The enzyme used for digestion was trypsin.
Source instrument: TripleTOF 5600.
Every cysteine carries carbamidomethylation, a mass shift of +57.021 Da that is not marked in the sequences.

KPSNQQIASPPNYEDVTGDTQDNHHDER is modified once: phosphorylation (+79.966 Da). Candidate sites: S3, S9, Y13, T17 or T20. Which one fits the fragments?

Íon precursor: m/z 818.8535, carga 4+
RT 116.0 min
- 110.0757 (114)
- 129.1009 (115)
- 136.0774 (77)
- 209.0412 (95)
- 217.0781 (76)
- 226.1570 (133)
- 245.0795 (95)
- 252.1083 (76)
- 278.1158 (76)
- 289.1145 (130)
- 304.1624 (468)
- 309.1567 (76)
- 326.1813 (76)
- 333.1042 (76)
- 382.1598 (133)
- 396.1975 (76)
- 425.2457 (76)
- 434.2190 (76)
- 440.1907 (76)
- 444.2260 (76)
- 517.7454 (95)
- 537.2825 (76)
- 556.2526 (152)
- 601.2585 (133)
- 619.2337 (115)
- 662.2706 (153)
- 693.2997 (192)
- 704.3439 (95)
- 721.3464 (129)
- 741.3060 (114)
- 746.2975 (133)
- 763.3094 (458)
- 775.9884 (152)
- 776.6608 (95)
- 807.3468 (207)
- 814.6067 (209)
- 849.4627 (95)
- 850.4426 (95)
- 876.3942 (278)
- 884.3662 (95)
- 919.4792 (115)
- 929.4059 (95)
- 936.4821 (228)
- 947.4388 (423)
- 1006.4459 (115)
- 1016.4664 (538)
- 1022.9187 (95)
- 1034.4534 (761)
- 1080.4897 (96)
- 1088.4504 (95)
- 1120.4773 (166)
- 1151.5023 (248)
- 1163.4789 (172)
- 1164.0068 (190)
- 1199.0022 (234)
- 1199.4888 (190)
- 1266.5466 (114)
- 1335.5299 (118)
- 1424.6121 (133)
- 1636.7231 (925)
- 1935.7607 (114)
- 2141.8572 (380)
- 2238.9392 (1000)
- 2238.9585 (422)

S3, not S9, is consistent with b6 at 763.3094, b7 at 876.3942 and b8 at 947.4388. Take b6 at 763.3094, b9 at 1034.4534 and y19 at 2238.9392: this evidence fits S3 and not Y13. On the basis of b6 at 763.3094, b9 at 1034.4534 and y19 at 2238.9392, the site that fits is S3, not T17. The modification is located at S3, i.e. KPS[+79.9663]NQQIASPPNYEDVTGDTQDNHHDER.

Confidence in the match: 99%
Marked peaks: 136.0774 [immonium Y], 226.1570 [b2], 245.0795 [internal ED], 252.1083 [internal NH], 278.1158 [internal NY], 304.1624 [y2], 309.1567 [internal PPN], 382.1598 [b6(2+)], 517.7454 [b9(2+)], 537.2825 [b5-H3PO4], 556.2526 [y4], 601.2585 [internal PPNYE], 619.2337 [internal PNYED], 662.2706 [y11(2+)], 693.2997 [y5], 704.3439 [b13-H3PO4(2+)], 746.2975 [b6-NH3], 763.3094 [b6], 775.9884 [y20(3+)], 807.3468 [y6], 814.6067 [parent-NH3(4+)], 849.4627 [b8-H3PO4], 876.3942 [b7], 884.3662 [y15(2+)], 929.4059 [b8-H2O], 936.4821 [b9-H3PO4], 947.4388 [b8], 1016.4664 [b9-H2O], 1022.9187 [y17(2+)], 1034.4534 [b9], 1151.5023 [y9], 1163.4789 [y20(2+)], 1199.0022 [y21(2+)], 2141.8572 [y18], 2238.9392 [y19]